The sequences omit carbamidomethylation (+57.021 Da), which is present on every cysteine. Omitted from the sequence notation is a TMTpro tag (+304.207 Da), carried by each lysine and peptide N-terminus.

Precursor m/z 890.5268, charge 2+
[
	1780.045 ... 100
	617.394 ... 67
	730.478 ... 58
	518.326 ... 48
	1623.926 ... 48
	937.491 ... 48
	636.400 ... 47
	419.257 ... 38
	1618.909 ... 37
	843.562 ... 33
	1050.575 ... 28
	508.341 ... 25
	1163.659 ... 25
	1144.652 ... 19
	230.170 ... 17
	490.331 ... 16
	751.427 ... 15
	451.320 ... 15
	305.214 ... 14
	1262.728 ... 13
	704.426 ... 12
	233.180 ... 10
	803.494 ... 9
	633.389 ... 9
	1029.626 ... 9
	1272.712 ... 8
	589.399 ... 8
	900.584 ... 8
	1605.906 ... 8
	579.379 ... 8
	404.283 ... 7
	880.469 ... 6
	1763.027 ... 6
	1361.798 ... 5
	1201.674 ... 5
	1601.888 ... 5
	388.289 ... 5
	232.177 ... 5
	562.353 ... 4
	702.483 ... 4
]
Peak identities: y1 +K 451.32, y2 +G 508.34, y3 +A 579.38, y4 +G 636.40, y5 +D 751.43, y6 +E 880.47, y7 +G 937.49, y8 +L 1050.58, y9 +L 1163.66, y10 +V 1262.73, y11 +V 1361.80, b1 +N 419.26, b2 +V 518.33, b3 +V 617.39, b4 +L 730.48, b5 +L 843.56, b6 +G 900.58, b7 +E 1029.63, b8 +D 1144.65, b9 +G 1201.67, b10 +A 1272.71, y3-NH3 562.35, a2 490.33, a3 589.40, a4 702.48, precursor 1780.05, whole tag 305.21
Assignment: NVVLLGEDGAGK
Probability correct: 99%
Alternatives: -
PTMs: only the fixed ones | Formula: C66[13C]14H136N16[15N]4O24 | Precursor error: +0.2 ppm | Backbone bonds with an ion: 11 of 11 | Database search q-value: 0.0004 | Protein's organism: Python bivittatus | Neutral mass: 1779.039 Da | Stretches of unproven order: none

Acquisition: Species of origin: Python bivittatus. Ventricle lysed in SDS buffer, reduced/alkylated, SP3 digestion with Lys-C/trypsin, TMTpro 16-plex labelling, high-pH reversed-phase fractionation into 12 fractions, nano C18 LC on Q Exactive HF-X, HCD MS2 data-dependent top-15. Digest: trypsin. Recorded on Q Exactive HF-X. The peak lists were processed by MaxQuant, which moves fragments of known charge to their 1+ m/z.